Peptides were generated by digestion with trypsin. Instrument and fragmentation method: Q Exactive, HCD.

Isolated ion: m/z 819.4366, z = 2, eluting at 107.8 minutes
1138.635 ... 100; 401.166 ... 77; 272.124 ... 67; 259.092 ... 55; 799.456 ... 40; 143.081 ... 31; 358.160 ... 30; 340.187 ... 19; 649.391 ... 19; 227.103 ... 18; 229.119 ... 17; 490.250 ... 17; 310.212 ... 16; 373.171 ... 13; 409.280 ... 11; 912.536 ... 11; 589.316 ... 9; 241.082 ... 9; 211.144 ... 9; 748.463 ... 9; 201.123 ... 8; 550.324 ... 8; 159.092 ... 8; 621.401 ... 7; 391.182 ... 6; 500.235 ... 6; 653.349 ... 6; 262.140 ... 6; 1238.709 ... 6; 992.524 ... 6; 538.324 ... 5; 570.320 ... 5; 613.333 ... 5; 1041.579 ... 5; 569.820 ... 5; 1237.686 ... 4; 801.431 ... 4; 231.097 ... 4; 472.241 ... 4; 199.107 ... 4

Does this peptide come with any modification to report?
Yes (carbamylation on the N-terminus).

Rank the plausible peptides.
* (carb)-VEEVPELPLVVEDK [0.85]

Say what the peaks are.
y10 = 1138.635, b3 = 401.166, b2 = 272.124, int EE = 259.092, y7 = 799.456, b1 = 143.081, int EEV = 358.160, int PEL = 340.187, int PELPLV = 649.391, int PE = 227.103, int EV = 229.119, y4 = 490.250, int PLV = 310.212, a3 = 373.171, int PLVV = 409.280, y8 = 912.536, y5 = 589.316, int EE-H2O = 241.082, int LP = 211.144, int EV-CO = 201.123, int PELPL = 550.324, y3 = 391.182, b4 = 500.235, int PLVVED = 653.349, y2 = 262.140, int PLVVE = 538.324, y10++ isotope = 570.320, y9 = 1041.579, y10++ = 569.820, int EE-CO = 231.097, y4-H2O = 472.241, int PE-CO = 199.107

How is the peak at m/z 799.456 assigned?
The peak at m/z 799.456 is the ion y7, which here means the last 7 residues (PLVVEDK), charge 1+.